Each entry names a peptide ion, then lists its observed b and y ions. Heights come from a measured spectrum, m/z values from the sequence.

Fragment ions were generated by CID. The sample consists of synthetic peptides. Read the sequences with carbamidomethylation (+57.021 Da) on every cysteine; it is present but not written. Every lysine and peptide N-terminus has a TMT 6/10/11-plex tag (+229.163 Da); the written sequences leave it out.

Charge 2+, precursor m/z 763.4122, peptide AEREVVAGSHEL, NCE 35
<peaks>
mz 301.207 intens 200 <b1+>
mz 398.203 intens 700 <y3+>
mz 430.250 intens 500 <b2+>
mz 457.269 intens 200 <b6++>
mz 485.235 intens 300 <y4+>
mz 492.787 intens 200 <b7++>
mz 521.298 intens 200 <b8++>
mz 542.257 intens 700 <y5+>
mz 564.814 intens 800 <b9++>
mz 586.351 intens 300 <b3+>
mz 613.294 intens 1500 <y6+>
mz 633.344 intens 4900 <b10++>
mz 697.865 intens 10000 <b11++>
mz 712.362 intens 900 <y7+>
mz 715.394 intens 2500 <b4+>
mz 811.431 intens 400 <y8+>
mz 814.462 intens 800 <b5+>
mz 913.530 intens 1700 <b6+>
mz 940.473 intens 200 <y9+>
mz 984.568 intens 1500 <b7+>
mz 1041.589 intens 500 <b8+>
mz 1096.575 intens 500 <y10+>
mz 1128.621 intens 1500 <b9+>
mz 1225.617 intens 200 <y11+>
mz 1265.680 intens 300 <b10+>
</peaks>

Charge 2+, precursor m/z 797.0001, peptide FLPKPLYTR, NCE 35
<peaks>
mz 377.239 intens 4299 <b1+>
mz 472.820 intens 800 <b4++>
mz 490.323 intens 4800 <b2+>
mz 552.314 intens 3201 <y4+>
mz 577.889 intens 500 <b6++>
mz 587.375 intens 200 <b3+>
mz 608.884 intens 1500 <y8++>
mz 649.367 intens 3101 <y5+>
mz 659.420 intens 1100 <b7++>
mz 709.944 intens 1400 <b8++>
mz 944.633 intens 2000 <b4+>
mz 1006.625 intens 300 <y6+>
mz 1103.677 intens 10000 <y7+>
mz 1154.770 intens 100 <b6+>
mz 1216.761 intens 3000 <y8+>
mz 1317.833 intens 300 <b7+>
mz 1418.881 intens 800 <b8+>
</peaks>

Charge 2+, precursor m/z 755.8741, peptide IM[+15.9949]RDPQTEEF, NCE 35
<peaks>
mz 493.768 intens 1000 <b6++>
mz 525.219 intens 1000 <y4+>
mz 608.813 intens 6001 <b8++>
mz 673.335 intens 10000 <b9++>
mz 761.418 intens 3000 <b4+>
</peaks>

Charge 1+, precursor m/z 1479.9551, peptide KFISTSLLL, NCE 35
<peaks>
mz 587.428 intens 7407 <b1+>
mz 734.497 intens 6294 <b2+>
mz 847.581 intens 7036 <b3+>
mz 934.613 intens 3333 <b4+>
mz 1035.660 intens 2593 <b5+>
mz 1122.692 intens 5186 <b6+>
mz 1235.776 intens 10000 <b7+>
mz 1348.860 intens 7036 <b8+>
</peaks>